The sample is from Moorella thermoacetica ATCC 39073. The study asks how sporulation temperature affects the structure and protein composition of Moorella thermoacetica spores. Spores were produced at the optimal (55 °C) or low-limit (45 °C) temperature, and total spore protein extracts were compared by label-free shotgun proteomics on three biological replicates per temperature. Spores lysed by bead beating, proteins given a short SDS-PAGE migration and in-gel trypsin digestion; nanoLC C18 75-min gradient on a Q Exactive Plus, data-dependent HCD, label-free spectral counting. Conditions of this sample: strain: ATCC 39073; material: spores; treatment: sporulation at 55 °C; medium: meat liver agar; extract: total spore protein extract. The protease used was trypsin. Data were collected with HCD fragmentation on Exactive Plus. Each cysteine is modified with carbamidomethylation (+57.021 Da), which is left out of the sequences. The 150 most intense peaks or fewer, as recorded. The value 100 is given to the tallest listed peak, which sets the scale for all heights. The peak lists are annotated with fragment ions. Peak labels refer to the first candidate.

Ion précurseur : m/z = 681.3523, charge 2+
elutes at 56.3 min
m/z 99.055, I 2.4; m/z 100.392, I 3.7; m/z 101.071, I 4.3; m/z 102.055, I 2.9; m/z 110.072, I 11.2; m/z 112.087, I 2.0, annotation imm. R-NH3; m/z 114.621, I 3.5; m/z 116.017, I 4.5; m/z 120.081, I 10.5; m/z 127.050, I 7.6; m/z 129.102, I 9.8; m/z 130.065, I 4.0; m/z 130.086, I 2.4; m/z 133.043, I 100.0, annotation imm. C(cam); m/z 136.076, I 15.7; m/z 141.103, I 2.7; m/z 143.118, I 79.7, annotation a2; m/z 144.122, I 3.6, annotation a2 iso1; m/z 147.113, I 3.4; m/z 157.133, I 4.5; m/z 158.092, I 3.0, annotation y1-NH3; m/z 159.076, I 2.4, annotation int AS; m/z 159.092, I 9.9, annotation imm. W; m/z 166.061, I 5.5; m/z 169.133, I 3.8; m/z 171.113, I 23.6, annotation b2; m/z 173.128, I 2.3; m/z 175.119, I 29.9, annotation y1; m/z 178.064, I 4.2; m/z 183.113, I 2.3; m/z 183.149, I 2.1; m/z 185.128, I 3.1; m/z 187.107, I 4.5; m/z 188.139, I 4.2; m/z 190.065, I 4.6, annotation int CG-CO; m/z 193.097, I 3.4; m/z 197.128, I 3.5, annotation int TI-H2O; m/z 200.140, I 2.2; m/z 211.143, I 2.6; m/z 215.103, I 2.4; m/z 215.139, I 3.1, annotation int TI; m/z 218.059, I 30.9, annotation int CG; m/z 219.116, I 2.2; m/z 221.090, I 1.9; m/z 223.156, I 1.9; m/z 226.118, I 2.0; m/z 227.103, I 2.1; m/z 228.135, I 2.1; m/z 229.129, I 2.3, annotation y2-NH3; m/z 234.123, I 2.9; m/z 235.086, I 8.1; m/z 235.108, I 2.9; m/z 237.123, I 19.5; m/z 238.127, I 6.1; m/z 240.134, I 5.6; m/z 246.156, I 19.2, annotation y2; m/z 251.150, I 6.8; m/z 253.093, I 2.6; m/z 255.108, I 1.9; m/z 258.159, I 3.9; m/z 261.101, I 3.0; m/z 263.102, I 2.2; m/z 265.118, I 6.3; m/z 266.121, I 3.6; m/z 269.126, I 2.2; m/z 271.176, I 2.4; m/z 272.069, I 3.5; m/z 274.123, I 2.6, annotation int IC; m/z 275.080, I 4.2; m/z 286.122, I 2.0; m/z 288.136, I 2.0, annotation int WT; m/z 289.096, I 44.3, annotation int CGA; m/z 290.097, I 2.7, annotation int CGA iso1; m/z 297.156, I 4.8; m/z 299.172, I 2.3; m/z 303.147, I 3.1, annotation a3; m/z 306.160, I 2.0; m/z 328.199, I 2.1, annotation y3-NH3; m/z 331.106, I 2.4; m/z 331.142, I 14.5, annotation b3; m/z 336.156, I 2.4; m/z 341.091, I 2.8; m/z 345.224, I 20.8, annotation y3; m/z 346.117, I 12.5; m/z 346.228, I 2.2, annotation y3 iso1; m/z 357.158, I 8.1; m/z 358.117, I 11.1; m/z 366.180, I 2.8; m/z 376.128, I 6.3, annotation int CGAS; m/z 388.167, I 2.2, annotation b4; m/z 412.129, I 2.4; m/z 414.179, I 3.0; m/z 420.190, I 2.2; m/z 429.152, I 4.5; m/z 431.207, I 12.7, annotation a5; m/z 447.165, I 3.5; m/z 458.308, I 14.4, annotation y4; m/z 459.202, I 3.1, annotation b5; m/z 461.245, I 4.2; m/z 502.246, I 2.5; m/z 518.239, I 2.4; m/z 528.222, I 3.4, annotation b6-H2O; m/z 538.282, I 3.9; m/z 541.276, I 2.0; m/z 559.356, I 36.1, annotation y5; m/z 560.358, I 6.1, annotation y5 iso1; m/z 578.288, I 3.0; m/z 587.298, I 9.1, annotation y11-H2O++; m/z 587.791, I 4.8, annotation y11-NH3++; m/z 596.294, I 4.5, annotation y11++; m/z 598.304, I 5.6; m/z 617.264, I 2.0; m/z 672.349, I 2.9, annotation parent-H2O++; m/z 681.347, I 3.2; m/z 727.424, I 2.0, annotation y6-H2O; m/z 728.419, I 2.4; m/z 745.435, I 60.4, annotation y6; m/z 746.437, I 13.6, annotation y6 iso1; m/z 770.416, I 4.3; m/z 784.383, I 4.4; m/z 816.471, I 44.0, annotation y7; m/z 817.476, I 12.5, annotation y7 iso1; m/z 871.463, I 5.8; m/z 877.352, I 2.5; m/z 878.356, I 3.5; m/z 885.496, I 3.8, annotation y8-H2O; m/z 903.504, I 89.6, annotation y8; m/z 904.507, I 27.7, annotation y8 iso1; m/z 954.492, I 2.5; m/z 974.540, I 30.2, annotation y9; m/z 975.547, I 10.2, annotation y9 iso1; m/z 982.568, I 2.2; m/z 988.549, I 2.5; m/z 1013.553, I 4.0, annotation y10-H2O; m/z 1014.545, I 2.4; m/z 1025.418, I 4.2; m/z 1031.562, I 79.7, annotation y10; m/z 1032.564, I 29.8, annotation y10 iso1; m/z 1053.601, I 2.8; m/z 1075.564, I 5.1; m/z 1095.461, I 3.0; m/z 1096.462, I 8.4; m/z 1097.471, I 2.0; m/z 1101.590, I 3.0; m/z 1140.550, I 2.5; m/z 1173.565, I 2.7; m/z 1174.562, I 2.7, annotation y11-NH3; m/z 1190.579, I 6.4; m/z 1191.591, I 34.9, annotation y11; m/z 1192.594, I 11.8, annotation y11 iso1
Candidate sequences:
  GICGASAWTIVAR - 0.99
Modifications: only the fixed ones; Elemental formula: C59H96N18O17S; Precursor error: -1.5 ppm; Bonds covered: 11 of 12; Observed mass: 1360.690 Da